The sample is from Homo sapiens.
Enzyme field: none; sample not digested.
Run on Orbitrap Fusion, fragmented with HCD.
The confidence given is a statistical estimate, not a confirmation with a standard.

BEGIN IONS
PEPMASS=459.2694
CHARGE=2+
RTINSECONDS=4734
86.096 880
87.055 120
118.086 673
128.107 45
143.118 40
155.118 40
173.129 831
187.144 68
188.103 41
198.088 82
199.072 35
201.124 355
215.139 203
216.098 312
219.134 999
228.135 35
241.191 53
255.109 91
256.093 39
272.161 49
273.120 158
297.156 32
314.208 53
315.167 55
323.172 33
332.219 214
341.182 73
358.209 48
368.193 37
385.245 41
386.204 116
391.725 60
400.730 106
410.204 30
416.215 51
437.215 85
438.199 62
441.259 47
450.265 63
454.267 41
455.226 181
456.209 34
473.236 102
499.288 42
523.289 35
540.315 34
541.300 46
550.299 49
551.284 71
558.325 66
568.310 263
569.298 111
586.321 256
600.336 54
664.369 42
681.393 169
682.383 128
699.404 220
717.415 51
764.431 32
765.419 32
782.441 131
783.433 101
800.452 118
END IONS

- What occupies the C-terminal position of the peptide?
  Valine, symbol V.

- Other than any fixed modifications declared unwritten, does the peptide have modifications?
  No, none to report.

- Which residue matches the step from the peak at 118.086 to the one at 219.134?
  Observed difference: 101.048. Matching residue: threonine (T). Residue mass: 101.048.

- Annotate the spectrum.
  118.086 y1 +V; 219.134 y2 +T; 332.219 y3 +I; 717.415 y7; 201.124 b2 +SL; 315.167 b3 +N; 416.215 b4 +T; 473.236 b5 +G; 586.321 b6 +I; 699.404 b7 +I; 800.452 b8 +T; 314.208 y3-H2O; 297.156 b3-H2O; 455.226 b5-H2O; 456.209 b5-NH3; 568.310 b6-H2O; 569.298 b6-NH3; 681.393 b7-H2O; 682.383 b7-NH3; 782.441 b8-H2O; 783.433 b8-NH3; 173.129 a2; 558.325 a6; 450.265 precursor-H2O++; 187.144 int IT-CO; 188.103 int NT-CO; 198.088 int NT-H2O; 215.139 int IT; 216.098 int NT; 228.135 int LN; 255.109 int NTG-H2O; 272.161 int TGI; 273.120 int NTG; 385.245 int TGII; 386.204 int LNTG; 86.096 imm. L/I; 87.055 imm. N

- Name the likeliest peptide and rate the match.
  1) SLNTGIITV [very strong]

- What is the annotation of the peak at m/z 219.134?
  The m/z 219.134 peak is y2, meaning the last 2 residues (TV), charge 1+.

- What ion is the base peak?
  m/z: 219.134 | Ion: y2 | Description: the last 2 residues (TV), charge 1+

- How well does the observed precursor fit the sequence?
  The expected m/z is 459.2687, making the error +1.4 ppm.